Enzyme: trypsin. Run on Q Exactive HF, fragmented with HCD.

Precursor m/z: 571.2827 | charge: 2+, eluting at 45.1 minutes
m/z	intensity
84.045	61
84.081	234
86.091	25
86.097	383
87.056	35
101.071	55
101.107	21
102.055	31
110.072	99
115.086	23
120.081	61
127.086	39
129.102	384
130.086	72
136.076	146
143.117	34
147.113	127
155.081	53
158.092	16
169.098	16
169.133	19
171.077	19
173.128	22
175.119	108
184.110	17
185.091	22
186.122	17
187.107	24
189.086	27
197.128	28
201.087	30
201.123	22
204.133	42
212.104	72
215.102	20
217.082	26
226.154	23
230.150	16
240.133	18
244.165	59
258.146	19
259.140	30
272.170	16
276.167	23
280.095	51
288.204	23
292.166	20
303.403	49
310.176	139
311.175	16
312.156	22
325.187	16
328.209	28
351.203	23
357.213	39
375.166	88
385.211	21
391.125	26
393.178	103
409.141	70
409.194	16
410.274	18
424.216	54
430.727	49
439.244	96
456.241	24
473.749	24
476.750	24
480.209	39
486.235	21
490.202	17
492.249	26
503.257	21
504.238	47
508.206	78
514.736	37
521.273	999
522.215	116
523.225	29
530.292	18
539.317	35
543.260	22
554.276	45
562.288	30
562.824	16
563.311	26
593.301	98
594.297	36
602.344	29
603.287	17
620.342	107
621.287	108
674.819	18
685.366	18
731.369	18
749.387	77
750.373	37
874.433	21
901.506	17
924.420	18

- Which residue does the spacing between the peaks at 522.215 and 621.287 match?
  The spacing of 99.072 matches valine (V), whose residue mass is 99.068.

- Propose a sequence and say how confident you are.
  LC(+47.98)KEVPNYK
Estimated confidence: 90%

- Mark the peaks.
  147.113,y1
310.176,y2
424.216,y3
521.273,y4
620.342,y5
749.387,y6
439.244,y7^2
514.736,y8^2
393.178,b3
522.215,b4
621.287,b5
129.102,y1-H2O
130.086,y1-NH3
292.166,y2-H2O
503.257,y4-H2O
504.238,y4-NH3
731.369,y6-H2O
430.727,y7-NH3^2
375.166,b3-H2O
603.287,b5-H2O
169.133,VP-CO internal
184.110,PN-CO internal
197.128,VP internal
212.104,PN internal
230.150,KE-CO internal
240.133,KE-H2O internal
258.146,KE internal
280.095,C(+47.98)K internal
357.213,KEV internal
391.125,C(+47.98)KE-H2O internal
409.141,C(+47.98)KE internal
508.206,C(+47.98)KEV internal
84.045,Imm-E-H2O
84.081,Imm-K-NH3
86.097,Imm-L/I
87.056,Imm-N
101.107,Imm-K
102.055,Imm-E
136.076,Imm-Y

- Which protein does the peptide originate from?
  Small ribosomal subunit protein eS25 (RPS25, P62851), residues 58 to 66.

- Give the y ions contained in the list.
  y1, y2, y3, y4, y5, y6, y7 and y8.

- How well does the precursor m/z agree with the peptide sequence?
  m/z (calc) = 571.2815; error = +2.0 ppm.